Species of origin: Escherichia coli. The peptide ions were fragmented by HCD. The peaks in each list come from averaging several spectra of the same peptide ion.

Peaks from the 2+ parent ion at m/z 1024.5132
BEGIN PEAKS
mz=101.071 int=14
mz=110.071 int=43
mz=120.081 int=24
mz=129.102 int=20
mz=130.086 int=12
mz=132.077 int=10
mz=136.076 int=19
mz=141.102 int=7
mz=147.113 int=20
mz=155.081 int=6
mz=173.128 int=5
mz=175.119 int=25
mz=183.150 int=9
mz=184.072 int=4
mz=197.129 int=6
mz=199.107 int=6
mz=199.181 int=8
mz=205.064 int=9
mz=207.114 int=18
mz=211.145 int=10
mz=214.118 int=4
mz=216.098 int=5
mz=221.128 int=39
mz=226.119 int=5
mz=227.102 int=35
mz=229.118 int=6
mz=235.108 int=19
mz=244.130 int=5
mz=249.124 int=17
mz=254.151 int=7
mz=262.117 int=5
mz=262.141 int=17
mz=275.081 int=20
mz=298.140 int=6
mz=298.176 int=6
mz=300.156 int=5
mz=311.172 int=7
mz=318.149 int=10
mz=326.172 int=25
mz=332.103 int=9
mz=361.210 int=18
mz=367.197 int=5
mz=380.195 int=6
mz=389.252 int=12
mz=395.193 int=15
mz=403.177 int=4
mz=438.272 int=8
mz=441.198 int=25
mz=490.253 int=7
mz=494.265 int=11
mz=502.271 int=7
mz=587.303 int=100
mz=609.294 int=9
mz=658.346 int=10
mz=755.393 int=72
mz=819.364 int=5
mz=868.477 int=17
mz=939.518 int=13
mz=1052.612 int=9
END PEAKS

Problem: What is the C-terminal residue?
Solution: Lysine (K)

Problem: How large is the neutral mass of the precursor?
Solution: It comes to 2047.012 Da, via (m/z − 1.00728) × 2.

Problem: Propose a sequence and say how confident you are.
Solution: TFNC[Carbamidomethyl]GVGM[Oxidation]IIALPAPEVDK, very high

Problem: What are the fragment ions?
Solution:
F immonium: 120.081
y1-H2O: 129.102
y1-NH3: 130.086
y1: 147.113
internal-LP-CO: 183.150
internal-PE-CO: 199.107
internal-GM[Oxidation]: 205.064
internal-LP: 211.145
internal-GVG: 214.118
a2: 221.128
internal-PE: 227.102
internal-EV: 229.118
y2-H2O: 244.130
b2: 249.124
internal-FN: 262.117
y2: 262.141
internal-NC[Carbamidomethyl]: 275.081
internal-APE: 298.140
internal-GM[Oxidation]I: 318.149
internal-PEV: 326.172
internal-NC[Carbamidomethyl]G: 332.103
y3: 361.210
internal-PAPE: 395.193
internal-PEVD: 441.198
y4: 490.253
internal-PAPEV: 494.265
y5: 587.303
internal-PAPEVD: 609.294
y6: 658.346
y7: 755.393
y8: 868.477
y9: 939.518
y10: 1052.612

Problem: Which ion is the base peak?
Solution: The ion y5 accounts for m/z 587.303: the last 5 residues (PEVDK), charge 1+.

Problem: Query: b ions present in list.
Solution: b2.

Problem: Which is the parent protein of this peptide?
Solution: Phosphoribosylformylglycinamidine cyclo-ligase (purM, P08178), residues 297 to 315.

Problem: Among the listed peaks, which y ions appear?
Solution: y1, y2, y3, y4, y5, y6, y7, y8, y9 and y10.